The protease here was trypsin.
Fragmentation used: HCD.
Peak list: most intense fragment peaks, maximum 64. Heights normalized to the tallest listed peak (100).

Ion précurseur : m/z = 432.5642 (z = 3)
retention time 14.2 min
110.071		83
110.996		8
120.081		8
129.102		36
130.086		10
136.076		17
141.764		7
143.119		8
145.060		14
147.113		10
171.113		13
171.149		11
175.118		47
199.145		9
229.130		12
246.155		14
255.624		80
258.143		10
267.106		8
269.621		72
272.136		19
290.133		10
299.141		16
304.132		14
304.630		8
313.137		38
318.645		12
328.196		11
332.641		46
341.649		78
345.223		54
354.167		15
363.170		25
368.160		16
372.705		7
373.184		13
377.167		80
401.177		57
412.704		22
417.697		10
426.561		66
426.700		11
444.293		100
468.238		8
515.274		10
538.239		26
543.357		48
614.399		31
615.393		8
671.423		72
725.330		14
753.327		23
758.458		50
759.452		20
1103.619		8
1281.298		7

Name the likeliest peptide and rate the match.
1) RDEHSGAVVVAR (very high, 99%)

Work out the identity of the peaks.
y1 at 175.118, y2 at 246.155, y3 at 345.223, y4 at 444.293, y5 at 543.357, y6 at 614.399, y7 at 671.423, y8 at 758.458, b2 at 272.136, b3 at 401.177, b4 at 538.239, b4^2 at 269.621, b5^2 at 313.137, b6^2 at 341.649, b7 at 753.327, b7^2 at 377.167, b8^2 at 426.700, y2-NH3 at 229.130, y3-NH3 at 328.196, b5-H2O^2 at 304.132, b5-NH3^2 at 304.630, b6-H2O^2 at 332.641, b7-H2O^2 at 368.160, b8-H2O^2 at 417.697, a3 at 373.184, a7 at 725.330, parent-H2O^3 at 426.561, int. AV-CO at 143.119, int. SG at 145.060, int. AV at 171.113, int. VV-CO at 171.149, int. VV at 199.145, Imm-H at 110.071